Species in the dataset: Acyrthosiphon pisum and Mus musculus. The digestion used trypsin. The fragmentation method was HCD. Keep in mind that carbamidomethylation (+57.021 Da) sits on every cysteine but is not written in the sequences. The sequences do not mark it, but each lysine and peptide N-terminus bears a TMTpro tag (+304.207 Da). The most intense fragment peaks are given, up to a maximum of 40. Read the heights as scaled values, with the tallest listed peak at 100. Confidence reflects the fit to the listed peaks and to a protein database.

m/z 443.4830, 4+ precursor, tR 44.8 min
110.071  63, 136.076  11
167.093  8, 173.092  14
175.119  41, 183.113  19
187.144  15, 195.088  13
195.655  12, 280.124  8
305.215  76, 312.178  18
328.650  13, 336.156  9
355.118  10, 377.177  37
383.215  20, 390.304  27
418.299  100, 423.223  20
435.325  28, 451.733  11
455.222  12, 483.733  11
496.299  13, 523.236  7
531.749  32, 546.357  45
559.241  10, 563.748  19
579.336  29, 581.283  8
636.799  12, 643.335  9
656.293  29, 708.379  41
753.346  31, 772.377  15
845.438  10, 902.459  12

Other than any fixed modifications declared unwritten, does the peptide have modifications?
Yes, as follows: oxidation on M8.

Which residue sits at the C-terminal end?
Arginine (R).

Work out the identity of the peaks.
110.071 -> Imm-H | 167.093 -> internal-GH-CO | 175.119 -> y1 | 195.088 -> internal-GH | 305.215 -> whole tag | 312.178 -> y2 | 355.118 -> internal-CGH | 383.215 -> y3 | 390.304 -> a1 | 418.299 -> b1 | 423.223 -> y7-CH4SO(2+) | 451.733 -> y8-CH4SO(2+) | 455.222 -> y7(2+) | 483.733 -> y8(2+) | 496.299 -> y4 | 531.749 -> y9-CH4SO(2+) | 546.357 -> b2 | 563.748 -> y9(2+) | 579.336 -> y5-CH4SO | 643.335 -> y5 | 708.379 -> y6-CH4SO | 772.377 -> y6 | 845.438 -> y7-CH4SO | 902.459 -> y8-CH4SO

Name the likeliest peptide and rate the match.
LQVCGHEM(+15.99)LAHR 99%

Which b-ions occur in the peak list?
b1 and b2.

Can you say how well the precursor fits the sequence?
Using the theoretical m/z of 443.4820, one obtains an error of +2.2 ppm.

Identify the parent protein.
Influenza virus NS1A-binding protein homolog (Ivns1abp, Q920Q8, Mus musculus), residues 36 to 47.